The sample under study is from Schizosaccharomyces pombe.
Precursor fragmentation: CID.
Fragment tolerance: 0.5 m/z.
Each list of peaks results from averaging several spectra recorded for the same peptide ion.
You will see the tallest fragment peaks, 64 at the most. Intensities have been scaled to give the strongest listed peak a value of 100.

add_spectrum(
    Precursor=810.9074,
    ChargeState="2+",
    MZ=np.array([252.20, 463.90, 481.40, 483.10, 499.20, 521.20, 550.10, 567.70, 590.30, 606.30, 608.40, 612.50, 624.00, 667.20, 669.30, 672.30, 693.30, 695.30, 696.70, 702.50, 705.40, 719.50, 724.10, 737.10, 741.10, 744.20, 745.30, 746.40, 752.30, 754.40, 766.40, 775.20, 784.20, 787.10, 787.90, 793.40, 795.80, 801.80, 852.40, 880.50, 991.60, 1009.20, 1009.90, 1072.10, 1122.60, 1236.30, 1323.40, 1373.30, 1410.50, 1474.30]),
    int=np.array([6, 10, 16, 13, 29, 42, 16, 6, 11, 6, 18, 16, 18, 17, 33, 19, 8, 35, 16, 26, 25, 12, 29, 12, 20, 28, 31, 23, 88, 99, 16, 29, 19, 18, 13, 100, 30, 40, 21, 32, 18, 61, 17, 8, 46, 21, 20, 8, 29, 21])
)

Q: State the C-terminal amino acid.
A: Residue: lysine (K).

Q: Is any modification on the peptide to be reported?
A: No modifications to list.

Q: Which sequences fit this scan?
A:
1. LPSSNLEQGSSSSVTK - 99%

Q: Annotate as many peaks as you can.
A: 499.20 = b5; 521.20 = y5; 590.30 = y6-H2O; 608.40 = y6; 695.30 = y7; 724.10 = b7-NH3; 741.10 = b7; 745.30 = y15-H2O 2+; 752.30 = y8; 754.40 = y15 2+; 801.80 = parent-H2O 2+; 852.40 = b8-NH3; 880.50 = y9; 1009.20 = y10; 1122.60 = y11; 1236.30 = y12; 1323.40 = y13; 1373.30 = b14; 1410.50 = y14

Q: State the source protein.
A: Protein pob1 (pob1, O74653), residues 557 to 572.

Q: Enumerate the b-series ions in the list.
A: b5, b7 and b14.

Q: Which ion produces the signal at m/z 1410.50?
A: m/z 1410.50 is identified as y14, representing the last 14 residues (SSNLEQGSSSSVTK), charge 1+.